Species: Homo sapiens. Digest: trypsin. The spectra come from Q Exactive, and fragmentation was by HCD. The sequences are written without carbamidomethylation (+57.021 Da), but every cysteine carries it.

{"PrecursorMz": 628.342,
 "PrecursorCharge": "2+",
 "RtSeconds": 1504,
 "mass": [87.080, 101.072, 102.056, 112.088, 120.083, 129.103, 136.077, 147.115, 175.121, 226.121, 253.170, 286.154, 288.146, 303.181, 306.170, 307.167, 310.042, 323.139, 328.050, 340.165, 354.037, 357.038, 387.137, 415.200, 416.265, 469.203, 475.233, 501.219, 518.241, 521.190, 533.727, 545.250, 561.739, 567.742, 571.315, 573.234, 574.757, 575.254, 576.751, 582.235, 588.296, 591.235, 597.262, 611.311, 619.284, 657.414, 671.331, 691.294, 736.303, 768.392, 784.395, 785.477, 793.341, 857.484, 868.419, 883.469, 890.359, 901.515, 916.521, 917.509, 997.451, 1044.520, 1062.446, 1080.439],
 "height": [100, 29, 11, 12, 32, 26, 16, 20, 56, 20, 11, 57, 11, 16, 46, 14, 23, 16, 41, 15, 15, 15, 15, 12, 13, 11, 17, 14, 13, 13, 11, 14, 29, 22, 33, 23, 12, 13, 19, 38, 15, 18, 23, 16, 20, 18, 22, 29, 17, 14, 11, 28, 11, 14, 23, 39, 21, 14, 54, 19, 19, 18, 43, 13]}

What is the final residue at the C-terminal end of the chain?
That is arginine (R).

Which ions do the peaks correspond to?
Q immonium: 101.072
R-NH3 immonium: 112.088
y1: 175.121
y2-NH3: 286.154
y2: 303.181
b3-NH3: 323.139
b3: 340.165
y3: 416.265
y9++: 571.315
b5-NH3: 582.235
y5: 657.414
y6: 785.477
y7: 916.521

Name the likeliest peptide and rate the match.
{"NPQMQQLIQR": 0.99}

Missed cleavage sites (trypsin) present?
No site was missed.

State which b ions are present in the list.
b3.

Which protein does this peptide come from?
Ubiquilin-1 (UBQLN1, Q9UMX0), residues 212 to 221; number of other genes with the same peptide: 1.